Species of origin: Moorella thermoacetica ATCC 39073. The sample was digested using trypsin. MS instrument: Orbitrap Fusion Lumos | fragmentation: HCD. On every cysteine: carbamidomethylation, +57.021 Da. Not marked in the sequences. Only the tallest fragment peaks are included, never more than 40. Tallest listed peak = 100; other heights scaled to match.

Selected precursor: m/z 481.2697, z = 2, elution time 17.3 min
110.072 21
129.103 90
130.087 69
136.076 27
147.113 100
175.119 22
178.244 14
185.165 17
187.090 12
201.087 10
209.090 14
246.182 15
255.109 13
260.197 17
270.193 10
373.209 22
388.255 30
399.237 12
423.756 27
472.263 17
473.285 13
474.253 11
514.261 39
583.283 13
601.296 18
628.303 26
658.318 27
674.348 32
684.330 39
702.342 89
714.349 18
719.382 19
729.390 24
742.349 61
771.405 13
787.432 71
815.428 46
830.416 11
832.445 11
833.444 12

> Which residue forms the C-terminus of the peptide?
K, lysine.

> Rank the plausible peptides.
DRLESTLK, firm

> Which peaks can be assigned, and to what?
y1 +K (147.113); y2 +L (260.197); y7++ (423.756); b4 (514.261); b5 +S (601.296); b6 +T (702.342); b7 +L (815.428); y1-H2O (129.103); y1-NH3 (130.087); b2-NH3 (255.109); b5-H2O (583.283); b6-H2O (684.330); a6 (674.348); a7 (787.432); precursor-H2O++ (472.263); int(RL) (270.193); int(RLE) (399.237)

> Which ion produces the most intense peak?
For m/z 147.113, the assignment is y1: the last residue (K), charge 1+.